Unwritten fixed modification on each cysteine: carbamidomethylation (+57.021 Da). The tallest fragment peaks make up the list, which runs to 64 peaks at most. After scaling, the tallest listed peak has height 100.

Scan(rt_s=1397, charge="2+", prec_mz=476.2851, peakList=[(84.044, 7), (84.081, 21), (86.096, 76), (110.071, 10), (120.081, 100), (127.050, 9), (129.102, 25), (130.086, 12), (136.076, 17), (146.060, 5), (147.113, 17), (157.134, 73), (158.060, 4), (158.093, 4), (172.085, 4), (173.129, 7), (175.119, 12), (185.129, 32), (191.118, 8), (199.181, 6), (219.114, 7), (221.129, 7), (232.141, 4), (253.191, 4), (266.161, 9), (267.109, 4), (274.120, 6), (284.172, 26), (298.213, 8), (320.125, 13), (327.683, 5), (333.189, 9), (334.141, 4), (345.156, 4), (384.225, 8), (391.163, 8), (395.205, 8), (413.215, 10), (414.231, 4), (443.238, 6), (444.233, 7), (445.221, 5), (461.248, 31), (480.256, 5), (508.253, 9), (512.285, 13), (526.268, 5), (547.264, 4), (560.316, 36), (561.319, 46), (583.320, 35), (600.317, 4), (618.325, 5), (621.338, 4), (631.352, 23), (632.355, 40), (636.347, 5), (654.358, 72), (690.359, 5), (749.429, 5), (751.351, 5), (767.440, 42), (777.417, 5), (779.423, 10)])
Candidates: {"ALIAAVEHK": "very strong, 99%"}
Calculated monoisotopic mass: 950.5549 Da
Error: +0.8 ppm
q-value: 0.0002
Measured neutral mass: 950.556 Da
Residues the ladder does not order: A1-L2
Annotated peaks:
84.044  immonium E-H2O
84.081  immonium K-NH3
86.096  immonium L/I
110.071  immonium H
129.102  y1-H2O
130.086  y1-NH3
147.113  y1
157.134  a2
185.129  b2
266.161  y2-H2O
267.109  int(EH)
284.172  y2
298.213  b3
327.683  y6 2+
384.225  y7 2+
395.205  y3-H2O
413.215  y3
512.285  y4
583.320  y5
636.347  y6-H2O
654.358  y6
749.429  y7-H2O
767.440  y7
Probably mixed in: GDFAVQTGR, 2+, precursor 475.74. Ions: y1 175.119, y2 232.141, b3 320.125, y3 333.189, b4 391.163, y4 461.248, y5 560.316, y6 631.352

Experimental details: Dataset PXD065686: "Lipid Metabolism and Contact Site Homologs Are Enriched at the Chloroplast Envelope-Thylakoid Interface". In terms of species, the sample is from Lathyrus oleraceus. Sample conditions: material: chloroplast membrane fraction; extract: sucrose gradient membrane fraction, in-gel tryptic digest. Digestion was done with trypsin. Which instrument? Orbitrap Eclipse.